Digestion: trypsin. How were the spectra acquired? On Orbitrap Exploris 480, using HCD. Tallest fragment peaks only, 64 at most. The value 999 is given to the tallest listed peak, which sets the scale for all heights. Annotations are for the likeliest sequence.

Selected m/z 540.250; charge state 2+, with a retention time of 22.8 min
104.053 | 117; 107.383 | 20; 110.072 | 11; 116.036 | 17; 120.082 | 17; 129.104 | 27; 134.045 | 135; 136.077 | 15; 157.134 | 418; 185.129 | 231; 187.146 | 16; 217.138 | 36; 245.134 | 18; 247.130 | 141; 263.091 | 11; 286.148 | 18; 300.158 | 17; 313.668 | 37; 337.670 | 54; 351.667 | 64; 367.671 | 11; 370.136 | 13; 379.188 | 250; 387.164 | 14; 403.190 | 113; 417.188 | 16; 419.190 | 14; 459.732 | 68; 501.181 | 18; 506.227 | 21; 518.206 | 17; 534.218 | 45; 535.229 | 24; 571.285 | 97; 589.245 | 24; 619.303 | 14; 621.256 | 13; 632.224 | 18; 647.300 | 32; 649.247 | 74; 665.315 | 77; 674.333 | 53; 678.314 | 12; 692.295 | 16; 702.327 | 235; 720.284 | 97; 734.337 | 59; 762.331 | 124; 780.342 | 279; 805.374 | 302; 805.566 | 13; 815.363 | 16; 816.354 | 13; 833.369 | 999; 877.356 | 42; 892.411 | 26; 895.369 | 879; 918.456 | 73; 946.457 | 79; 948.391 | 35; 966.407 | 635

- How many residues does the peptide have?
  9 amino acid residues.

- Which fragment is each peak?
  104.053 Imm-M, 116.036 y1-H2O, 134.045 y1, 157.134 a2, 185.129 b2, 217.138 internal-MI-CO, 245.134 internal-MI, 247.130 y2, 263.091 internal-MM, 286.148 b5²⁺, 300.158 b3, 351.667 b6²⁺, 387.164 internal-DDR, 417.188 b7²⁺, 419.190 internal-RMM, 518.206 internal-DDRM, 534.218 internal-DRMM, 571.285 b5, 647.300 y5-H2O, 665.315 y5, 674.333 a6, 702.327 b6, 762.331 y6-H2O, 780.342 y6, 805.374 a7, 815.363 b7-H2O, 833.369 b7, 877.356 y7-H2O, 895.369 y7, 918.456 a8, 946.457 b8, 948.391 y8-H2O, 966.407 y8

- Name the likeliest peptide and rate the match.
  LADDRMMID (very strong)